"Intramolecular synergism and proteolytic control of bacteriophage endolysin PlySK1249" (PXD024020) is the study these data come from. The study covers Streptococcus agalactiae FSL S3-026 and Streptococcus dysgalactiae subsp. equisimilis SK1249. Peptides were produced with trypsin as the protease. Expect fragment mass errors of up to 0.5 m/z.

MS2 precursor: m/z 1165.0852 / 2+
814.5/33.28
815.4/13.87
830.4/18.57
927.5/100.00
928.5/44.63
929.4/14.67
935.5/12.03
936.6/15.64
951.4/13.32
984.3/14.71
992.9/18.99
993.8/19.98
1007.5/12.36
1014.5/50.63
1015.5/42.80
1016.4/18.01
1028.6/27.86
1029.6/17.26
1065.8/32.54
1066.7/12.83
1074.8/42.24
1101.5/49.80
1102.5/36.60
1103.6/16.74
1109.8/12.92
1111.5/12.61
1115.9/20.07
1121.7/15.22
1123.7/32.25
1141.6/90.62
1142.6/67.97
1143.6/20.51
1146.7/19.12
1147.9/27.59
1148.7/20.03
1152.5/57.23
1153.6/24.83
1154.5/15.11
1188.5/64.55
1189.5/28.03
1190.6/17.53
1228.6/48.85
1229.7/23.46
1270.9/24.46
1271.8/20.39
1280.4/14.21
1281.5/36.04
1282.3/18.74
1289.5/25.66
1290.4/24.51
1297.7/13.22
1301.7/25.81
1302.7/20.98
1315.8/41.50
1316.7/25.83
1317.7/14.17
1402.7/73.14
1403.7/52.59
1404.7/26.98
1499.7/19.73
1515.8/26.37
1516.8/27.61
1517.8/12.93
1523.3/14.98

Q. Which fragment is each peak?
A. 814.5 -> b8+, 815.4 -> b8+ isotope, 830.4 -> y6+, 927.5 -> b9+, 928.5 -> b9+ isotope, 1014.5 -> y8+, 1028.6 -> b10+, 1029.6 -> b10+ isotope, 1074.8 -> b20++, 1101.5 -> y9+, 1102.5 -> y9+ isotope, 1141.6 -> b11+, 1142.6 -> b11+ isotope, 1188.5 -> y10+, 1189.5 -> y10+ isotope, 1228.6 -> b12+, 1229.7 -> b12+ isotope, 1297.7 -> b13-H2O+, 1301.7 -> y11+, 1302.7 -> y11+ isotope, 1315.8 -> b13+, 1316.7 -> b13+ isotope, 1402.7 -> y12+, 1403.7 -> y12+ isotope, 1499.7 -> b15+, 1515.8 -> y13+, 1516.8 -> y13+ isotope

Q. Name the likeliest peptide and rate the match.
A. AEGDDKVVITLSSPSPQFIYY (confidence 0.99)

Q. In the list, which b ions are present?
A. b8, b9, b10, b11, b12, b13, b15 and b20.

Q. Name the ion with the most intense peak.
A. The identity of the m/z 927.5 peak is b9+: the first 9 residues (AEGDDKVVI), charge 1+.